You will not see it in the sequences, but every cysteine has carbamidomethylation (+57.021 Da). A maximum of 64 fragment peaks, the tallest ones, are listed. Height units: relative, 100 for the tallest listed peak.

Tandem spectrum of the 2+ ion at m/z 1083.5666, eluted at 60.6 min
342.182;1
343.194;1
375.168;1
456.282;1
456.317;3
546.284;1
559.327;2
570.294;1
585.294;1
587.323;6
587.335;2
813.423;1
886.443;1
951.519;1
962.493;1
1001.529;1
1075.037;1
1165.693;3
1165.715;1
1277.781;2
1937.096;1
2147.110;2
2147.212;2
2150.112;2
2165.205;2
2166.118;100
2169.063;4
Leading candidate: DKVIMPTEAMVLNTFESIK [uncertain]
Assigned peaks:
m/z 951.519: y_8
m/z 343.194: b_3
m/z 456.282: b_4
m/z 587.323: b_5
m/z 570.294: b_5-NH3
m/z 559.327: a_5
m/z 1075.037: prec-NH3²⁺
m/z 2166.118: prec

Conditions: Taxon: Chryseobacterium nematophagum. Experimental condition: material: culture supernatant (secreted proteins); time: overnight culture; extract: TCA precipitation. Proteolytic enzyme: trypsin. Analysis was carried out on timsTOF HT.